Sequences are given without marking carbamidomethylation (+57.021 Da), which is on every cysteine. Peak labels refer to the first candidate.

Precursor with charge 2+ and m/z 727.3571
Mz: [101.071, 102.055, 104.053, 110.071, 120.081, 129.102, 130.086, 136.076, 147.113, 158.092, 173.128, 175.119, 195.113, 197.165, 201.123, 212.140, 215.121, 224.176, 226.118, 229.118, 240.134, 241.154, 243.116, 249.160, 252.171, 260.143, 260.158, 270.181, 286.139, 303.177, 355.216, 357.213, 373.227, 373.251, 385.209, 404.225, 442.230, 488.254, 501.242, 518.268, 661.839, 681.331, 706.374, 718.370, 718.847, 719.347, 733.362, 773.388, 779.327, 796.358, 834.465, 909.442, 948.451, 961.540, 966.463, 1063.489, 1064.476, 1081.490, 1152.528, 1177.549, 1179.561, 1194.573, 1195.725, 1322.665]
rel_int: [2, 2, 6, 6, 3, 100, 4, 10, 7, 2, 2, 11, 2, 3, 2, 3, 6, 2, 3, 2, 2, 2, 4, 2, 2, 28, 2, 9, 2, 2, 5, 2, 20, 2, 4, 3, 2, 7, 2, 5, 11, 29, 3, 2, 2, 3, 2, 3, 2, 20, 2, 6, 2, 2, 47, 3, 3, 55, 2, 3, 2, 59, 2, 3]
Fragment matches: 101.071 -> immonium Q, 104.053 -> immonium M, 136.076 -> immonium Y, 158.092 -> y1-NH3, 175.119 -> y1, 201.123 -> int. ID-CO, 229.118 -> int. ID, 243.116 -> b2-NH3, 260.143 -> b2, 286.139 -> int. IDG, 303.177 -> y2, 355.216 -> b3-H2O, 357.213 -> int. KID, 373.227 -> b3, 404.225 -> y3, 488.254 -> b4, 501.242 -> y4-NH3, 518.268 -> y4, 661.839 -> y11++, 681.331 -> y5, 718.847 -> precursor-NH3++, 719.347 -> precursor-NH3++ isotope, 773.388 -> b7, 779.327 -> y6-NH3, 796.358 -> y6, 909.442 -> y7, 948.451 -> y8-H2O, 966.463 -> y8, 1063.489 -> y9-H2O, 1081.490 -> y9, 1177.549 -> y10-NH3, 1194.573 -> y10, 1322.665 -> y11
Match: MKIDGLDYNTQR
Probability: 0.99
Could also be: none
Modifications: none | Monoisotopic mass: 1452.7031 Da | Precursor error: -2.4 ppm | Explained intensity: 66% | Precursor neutral mass: 1452.700 Da | Order not shown by the fragments: none

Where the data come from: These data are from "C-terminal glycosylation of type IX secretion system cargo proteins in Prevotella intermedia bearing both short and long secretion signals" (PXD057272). Sample origin: Prevotella intermedia ATCC 25611 = DSM 20706. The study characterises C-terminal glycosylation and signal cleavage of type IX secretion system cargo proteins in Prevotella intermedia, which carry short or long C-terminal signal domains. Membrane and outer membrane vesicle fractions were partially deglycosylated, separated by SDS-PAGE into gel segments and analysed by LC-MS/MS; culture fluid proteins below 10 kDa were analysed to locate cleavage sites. The protein sample was treated with trypsin for digestion. The instrument was Orbitrap Fusion Lumos.